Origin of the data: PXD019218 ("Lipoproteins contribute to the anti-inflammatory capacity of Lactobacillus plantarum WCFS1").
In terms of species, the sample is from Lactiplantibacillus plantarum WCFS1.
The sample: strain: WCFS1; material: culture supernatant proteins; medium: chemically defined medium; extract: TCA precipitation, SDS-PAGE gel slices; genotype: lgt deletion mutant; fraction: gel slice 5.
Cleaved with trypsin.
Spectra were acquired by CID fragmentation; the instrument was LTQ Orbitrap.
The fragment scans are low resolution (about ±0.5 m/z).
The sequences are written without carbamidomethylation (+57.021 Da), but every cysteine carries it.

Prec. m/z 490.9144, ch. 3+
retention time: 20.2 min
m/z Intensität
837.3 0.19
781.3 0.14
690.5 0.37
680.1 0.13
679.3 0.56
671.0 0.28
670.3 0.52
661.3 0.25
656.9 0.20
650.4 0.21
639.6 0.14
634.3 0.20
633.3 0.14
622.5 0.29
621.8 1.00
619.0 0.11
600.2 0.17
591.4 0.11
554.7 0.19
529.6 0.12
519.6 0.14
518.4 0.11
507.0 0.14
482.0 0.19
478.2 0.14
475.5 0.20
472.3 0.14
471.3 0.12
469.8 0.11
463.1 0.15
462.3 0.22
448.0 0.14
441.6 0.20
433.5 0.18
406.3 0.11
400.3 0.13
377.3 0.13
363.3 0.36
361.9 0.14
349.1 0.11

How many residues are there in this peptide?
Its length is 13 residues.

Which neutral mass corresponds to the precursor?
The expression (m/z − 1.00728) × 3 evaluates to 1469.721 Da.

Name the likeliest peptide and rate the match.
LS[Formyl]NKYFGGNVTDK (90%)

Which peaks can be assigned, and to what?
m/z 363.3: y3
m/z 462.3: y4
m/z 633.3: y6
m/z 690.5: y7
m/z 837.3: y8
m/z 621.8: y11 2+
m/z 679.3: y12 2+
m/z 471.3: b4
m/z 634.3: b5
m/z 781.3: b6
m/z 554.7: b10 2+

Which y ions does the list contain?
y3, y4, y6, y7, y8, y11 and y12.

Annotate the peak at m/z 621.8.
The peak at m/z 621.8 is the ion y11 2+, which here means the last 11 residues (NKYFGGNVTDK), charge 2+.

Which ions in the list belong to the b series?
b4, b5, b6 and b10.